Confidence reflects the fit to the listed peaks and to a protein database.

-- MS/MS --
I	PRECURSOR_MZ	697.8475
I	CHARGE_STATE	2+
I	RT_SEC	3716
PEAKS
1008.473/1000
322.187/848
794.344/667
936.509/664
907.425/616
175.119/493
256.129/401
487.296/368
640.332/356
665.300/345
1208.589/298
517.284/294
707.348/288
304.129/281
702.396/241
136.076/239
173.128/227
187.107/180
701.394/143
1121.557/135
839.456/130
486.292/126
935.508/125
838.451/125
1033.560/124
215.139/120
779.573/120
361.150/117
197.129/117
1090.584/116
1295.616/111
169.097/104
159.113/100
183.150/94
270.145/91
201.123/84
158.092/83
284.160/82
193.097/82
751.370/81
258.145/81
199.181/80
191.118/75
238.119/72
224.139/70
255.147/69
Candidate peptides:
1) VSSLTLENNDFR | confident
PTMs: none
Molecular formula: C59H95N17O22
Error: -2.4 ppm
Share of listed intensity explained: 56%
Backbone bonds with an ion: 9 of 11
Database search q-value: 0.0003
Protein match: MAR-binding filament-like protein 1-1 (KK1_022301, A0A151TNN2)
Neutral mass: 1393.680 Da
Fragment assignments: y1-NH3 at 158.092, a2 at 159.113, b2-H2O at 169.097, int SL-CO at 173.128, y1 at 175.119, b2 at 187.107, int LT-H2O at 197.129, int SL at 201.123, int LT at 215.139, b3-H2O at 256.129, y2 at 322.187, y5 at 665.300, y6 at 794.344, y7 at 907.425, y8 at 1008.473, y9 at 1121.557, y10 at 1208.589, y11 at 1295.616

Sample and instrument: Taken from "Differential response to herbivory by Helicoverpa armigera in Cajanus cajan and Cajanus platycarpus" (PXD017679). Source species: Cajanus cajan. Sample details: material: leaf. Digested with trypsin. The peptides were measured on Q Exactive HF.